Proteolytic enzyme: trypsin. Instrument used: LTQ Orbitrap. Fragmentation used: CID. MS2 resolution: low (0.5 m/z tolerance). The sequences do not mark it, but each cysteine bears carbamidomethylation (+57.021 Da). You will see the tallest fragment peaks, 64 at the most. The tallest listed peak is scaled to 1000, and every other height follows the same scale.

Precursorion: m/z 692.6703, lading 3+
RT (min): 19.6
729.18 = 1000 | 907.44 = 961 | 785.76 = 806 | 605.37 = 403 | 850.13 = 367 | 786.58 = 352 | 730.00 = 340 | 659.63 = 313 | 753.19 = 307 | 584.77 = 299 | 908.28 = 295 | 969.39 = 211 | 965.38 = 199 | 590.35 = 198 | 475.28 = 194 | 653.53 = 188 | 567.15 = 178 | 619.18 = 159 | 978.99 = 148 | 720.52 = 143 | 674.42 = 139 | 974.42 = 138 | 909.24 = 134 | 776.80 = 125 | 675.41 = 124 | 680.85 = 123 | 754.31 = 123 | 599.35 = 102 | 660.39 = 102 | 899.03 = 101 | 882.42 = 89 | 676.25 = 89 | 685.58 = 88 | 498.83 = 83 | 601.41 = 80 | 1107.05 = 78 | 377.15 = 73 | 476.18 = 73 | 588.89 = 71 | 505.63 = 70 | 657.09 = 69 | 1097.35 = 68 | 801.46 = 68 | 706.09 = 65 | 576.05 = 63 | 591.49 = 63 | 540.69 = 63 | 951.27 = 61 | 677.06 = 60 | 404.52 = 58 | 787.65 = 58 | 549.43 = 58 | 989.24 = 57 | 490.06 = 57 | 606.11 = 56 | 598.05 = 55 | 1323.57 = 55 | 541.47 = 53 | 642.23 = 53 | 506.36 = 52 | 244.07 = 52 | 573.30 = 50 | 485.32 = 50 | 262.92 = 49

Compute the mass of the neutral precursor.
2074.989 Da; that is (m/z − 1.00728) times 3.

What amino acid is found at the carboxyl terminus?
K (lysine).

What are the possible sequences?
VYDKISSDAQSEYDATRK (prob. 99%)

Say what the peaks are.
729.18 y13++
907.44 y16++
785.76 y14++
605.37 y16+++
850.13 y15++
659.63 y17+++
753.19 y6
584.77 y10++
969.39 y8
965.38 b17++
590.35 y5
475.28 y4
567.15 y15+++
619.18 b5
776.80 y14-H2O++
754.31 y6 iso1
882.42 y7
685.58 y12++
377.15 y6++
476.18 y4 iso1
1097.35 y9
801.46 b14++
706.09 b6
591.49 y5 iso1
549.43 y9++
490.06 b9++
1323.57 b12
642.23 y11++
485.32 y8++
262.92 b2